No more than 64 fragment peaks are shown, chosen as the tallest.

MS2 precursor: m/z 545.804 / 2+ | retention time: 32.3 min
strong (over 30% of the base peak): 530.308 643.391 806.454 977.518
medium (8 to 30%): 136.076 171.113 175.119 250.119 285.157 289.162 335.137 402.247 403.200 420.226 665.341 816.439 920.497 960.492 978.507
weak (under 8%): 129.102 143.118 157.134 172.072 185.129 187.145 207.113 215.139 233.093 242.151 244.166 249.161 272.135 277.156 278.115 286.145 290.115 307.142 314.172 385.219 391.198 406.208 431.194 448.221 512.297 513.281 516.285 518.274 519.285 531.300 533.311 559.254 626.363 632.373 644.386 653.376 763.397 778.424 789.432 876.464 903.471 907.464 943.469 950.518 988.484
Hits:
#1 IGNYLQLNR | 0.99
Mods: none
Formula: C48H79N15O14
Backbone bonds with an ion: 8 of 8
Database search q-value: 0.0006
Neutral mass: 1089.593 Da
Residues the ladder does not order: none
Fragment ions: 977.518 (y8), 643.391 (y5), 530.308 (y4), 806.454 (y6), 920.497 (y7), 960.492 (y8-NH3), 285.157 (b3), 402.247 (y3), 136.076 (imm. Y), 171.113 (b2), 250.119 (int NY-CO), 289.162 (y2), 175.119 (y1), 420.226 (a4), 335.137 (int GNY), 513.281 (y4-NH3), 448.221 (b4), 903.471 (y7-NH3), 272.135 (y2-NH3), 512.297 (y4-H2O), 278.115 (int NY), 172.072 (int GN), 143.118 (a2), 626.363 (y5-NH3), 431.194 (b4-NH3), 385.219 (y3-NH3), 391.198 (int NYL), 242.151 (int LQ), 789.432 (y6-NH3), 249.161 (int YL-CO), 277.156 (int YL)

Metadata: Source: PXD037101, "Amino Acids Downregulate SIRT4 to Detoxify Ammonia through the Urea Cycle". The sample was obtained from Mus musculus. Sample conditions: material: liver; extract: carbamyl-lysine peptide immunoenrichment. The proteins underwent trypsin digestion. The instrument was Orbitrap Fusion Lumos, and the fragmentation method was HCD.